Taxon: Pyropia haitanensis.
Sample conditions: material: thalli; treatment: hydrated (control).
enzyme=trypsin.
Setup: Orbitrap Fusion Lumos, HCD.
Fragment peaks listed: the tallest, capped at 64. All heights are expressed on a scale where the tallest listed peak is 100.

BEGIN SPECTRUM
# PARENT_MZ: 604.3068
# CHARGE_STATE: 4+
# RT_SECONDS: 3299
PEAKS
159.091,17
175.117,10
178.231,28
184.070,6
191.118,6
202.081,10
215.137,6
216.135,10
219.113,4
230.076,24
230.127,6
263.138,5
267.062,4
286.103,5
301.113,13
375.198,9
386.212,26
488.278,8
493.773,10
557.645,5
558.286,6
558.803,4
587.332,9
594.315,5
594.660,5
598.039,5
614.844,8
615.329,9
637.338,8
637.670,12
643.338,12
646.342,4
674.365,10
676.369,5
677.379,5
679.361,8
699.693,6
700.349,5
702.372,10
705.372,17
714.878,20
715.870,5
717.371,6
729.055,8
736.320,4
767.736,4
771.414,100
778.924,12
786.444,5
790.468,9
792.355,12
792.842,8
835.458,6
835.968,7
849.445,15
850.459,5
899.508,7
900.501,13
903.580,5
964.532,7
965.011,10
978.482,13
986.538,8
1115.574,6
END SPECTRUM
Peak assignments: 771.414 -> y6; 386.212 -> y6++; 230.076 -> b2; 714.878 -> y12++; 159.091 -> immonium W; 705.372 -> y17+++; 301.113 -> b3; 778.924 -> y13++; 643.338 -> y16+++; 202.081 -> a2; 674.365 -> y5; 493.773 -> y8++; 175.117 -> y1; 216.135 -> internal SK; 375.198 -> y3; 679.361 -> y11++; 488.278 -> y4; 729.055 -> y18+++; 986.538 -> y8; 614.844 -> y10++; 899.508 -> y7; 1115.574 -> y9; 558.286 -> y9++; 835.458 -> y14++
Shortlist:
1) NDAWEELKAELESKPWIAER - secure, 99%
Chemical formula: C108H164N28O35 | Calculated monoisotopic mass: 2413.1914 Da | Precursor error: +2.8 ppm | Backbone bonds with an ion: 16 of 19 | Measured neutral mass: 2413.198 Da | Order taken from the database: N1-D2, A18-E19